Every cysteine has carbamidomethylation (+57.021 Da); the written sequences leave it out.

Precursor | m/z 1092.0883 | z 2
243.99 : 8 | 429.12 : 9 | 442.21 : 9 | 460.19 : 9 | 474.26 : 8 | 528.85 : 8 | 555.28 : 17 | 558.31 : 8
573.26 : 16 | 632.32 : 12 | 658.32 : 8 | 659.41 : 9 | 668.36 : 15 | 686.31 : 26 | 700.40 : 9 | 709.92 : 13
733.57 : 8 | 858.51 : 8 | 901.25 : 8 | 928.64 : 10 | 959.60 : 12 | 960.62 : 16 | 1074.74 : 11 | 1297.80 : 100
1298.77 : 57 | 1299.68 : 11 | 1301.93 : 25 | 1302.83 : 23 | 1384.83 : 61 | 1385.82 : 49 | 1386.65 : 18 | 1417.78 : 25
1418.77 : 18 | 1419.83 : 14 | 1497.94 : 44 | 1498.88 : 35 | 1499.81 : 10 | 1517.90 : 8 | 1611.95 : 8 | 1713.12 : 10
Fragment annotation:
y6	632.32
y9	959.60
y12	1297.80
y13	1384.83
y14	1497.94
b5	573.26
b6	686.31
y5-NH3	558.31
b5-H2O	555.28
b6-H2O	668.36
a6	658.32
y12 M+1	1298.77
y13 M+1	1385.82
y14 M+1	1498.88
Proposed sequence: IDQDTIISPQLTLLGQQGSR [90%]
Modified residues: none
Molecular formula: C93H159N27O33
Mass error: +1.2 ppm
Observed mass: 2182.162 Da

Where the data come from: The sample: organism: enrichment culture (Acetobacterium wieringae and Comamonas sp.); material: cells; medium: H2/bicarbonate minimal medium; treatment: isoprene; time: 10 days. Digestion: trypsin. Instrument used: Orbitrap Fusion Lumos. Fragmentation used: HCD. Fragment masses are of low resolution, good to about 0.5 m/z.